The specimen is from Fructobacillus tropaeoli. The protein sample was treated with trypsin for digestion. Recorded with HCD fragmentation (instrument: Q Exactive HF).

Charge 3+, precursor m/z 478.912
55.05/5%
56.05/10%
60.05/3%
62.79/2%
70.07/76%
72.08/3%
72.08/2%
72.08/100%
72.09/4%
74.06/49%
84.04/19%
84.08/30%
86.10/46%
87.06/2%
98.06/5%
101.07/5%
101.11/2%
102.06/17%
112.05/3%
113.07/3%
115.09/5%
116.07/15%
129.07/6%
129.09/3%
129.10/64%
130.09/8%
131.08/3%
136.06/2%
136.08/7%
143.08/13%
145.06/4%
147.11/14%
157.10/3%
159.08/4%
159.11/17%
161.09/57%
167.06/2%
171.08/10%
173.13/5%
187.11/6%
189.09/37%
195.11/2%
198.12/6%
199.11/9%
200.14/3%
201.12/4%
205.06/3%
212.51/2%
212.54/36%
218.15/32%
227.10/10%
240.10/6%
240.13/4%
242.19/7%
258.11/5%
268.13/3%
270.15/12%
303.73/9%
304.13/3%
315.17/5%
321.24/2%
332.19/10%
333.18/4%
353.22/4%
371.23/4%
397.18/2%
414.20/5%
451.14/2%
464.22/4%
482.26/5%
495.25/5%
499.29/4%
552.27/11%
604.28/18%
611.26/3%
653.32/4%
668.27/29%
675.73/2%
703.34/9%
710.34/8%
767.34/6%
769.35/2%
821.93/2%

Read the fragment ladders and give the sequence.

Neutral precursor mass: 1433.714 Da, from m/z 478.912 at charge 3+.

The y series goes from the C-terminus, and its starting value is water plus a proton (19.018):
y1 147.11: +128.09 = K
y2 218.15: +71.04 = A
y3 332.19: +114.04 = N
y4 495.25: +163.06 = Y
y5 552.27: +57.02 = G
y6 653.32: +101.05 = T
y7 710.34: +57.02 = G
Remaining mass between the last y ion and MH+: 724.38 = a gap, not read here

b fragments, read from the N-terminus, starting with one proton (1.007):
b2 242.19: +241.18 = possibly K + L/I
b3 371.23: +129.04 = E
b4 499.29: +128.06 = Q

The complement of y 710.34 lies 226.10 from b 499.29: possibly E + P

Sequence with mass gaps: [241.18 Da]EQ[226.10 Da]GTGYNAK.

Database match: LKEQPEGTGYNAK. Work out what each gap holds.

LK accounts for the 241.18 gap (calc. 241.179).
PE accounts for the 226.10 gap (calc. 226.095).
The peptide's calculated mass is 1433.715 Da.

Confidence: 0.99
Fragment matches:
y1+ 147.11
y1++ 74.06
y2+ 218.15
y3+ 332.19
y4+ 495.25
y5+ 552.27
y6+ 653.32
y7+ 710.34
b2+ 242.19
b3+ 371.23
b4+ 499.29
y1-H2O+ 129.10
y1-NH3+ 130.09
y2-H2O+ 200.14
y2-NH3+ 201.12
y3-NH3+ 315.17
y5-NH3++ 268.13
b3-H2O+ 353.22
b4-NH3+ 482.26
imm P 70.07
imm E-H2O 84.04
imm K-NH3 84.08
imm L/I 86.10
imm N 87.06
imm Q 101.07
imm K 101.11
imm E 102.06
imm Y 136.08